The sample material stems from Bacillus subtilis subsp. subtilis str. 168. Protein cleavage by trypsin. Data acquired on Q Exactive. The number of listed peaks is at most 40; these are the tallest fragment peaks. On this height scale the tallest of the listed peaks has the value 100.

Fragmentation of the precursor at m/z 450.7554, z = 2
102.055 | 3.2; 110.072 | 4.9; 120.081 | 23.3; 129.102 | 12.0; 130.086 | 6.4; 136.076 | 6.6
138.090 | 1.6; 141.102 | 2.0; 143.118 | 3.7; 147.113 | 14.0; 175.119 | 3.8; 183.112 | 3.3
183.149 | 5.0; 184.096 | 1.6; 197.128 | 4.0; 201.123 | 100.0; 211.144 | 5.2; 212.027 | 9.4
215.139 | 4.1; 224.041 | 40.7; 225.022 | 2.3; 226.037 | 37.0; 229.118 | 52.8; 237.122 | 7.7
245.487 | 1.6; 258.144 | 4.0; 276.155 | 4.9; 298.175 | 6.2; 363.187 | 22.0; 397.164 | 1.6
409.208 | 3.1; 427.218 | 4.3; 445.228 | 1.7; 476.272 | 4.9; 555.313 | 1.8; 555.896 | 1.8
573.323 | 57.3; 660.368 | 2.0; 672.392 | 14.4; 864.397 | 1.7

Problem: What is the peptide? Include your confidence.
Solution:
1) DLVPLSEK | 0.99

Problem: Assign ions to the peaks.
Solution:
y1	147.113
y2	276.155
y3	363.187
y4	476.272
y5	573.323
y6	672.392
b2	229.118
y1-H2O	129.102
y1-NH3	130.086
y2-H2O	258.144
y5-H2O	555.313
a2	201.123
internal PL-CO	183.149
internal VP	197.128
internal PL	211.144
internal PLS	298.175
internal PLSE	427.218
imm E	102.055

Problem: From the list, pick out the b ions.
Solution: b2.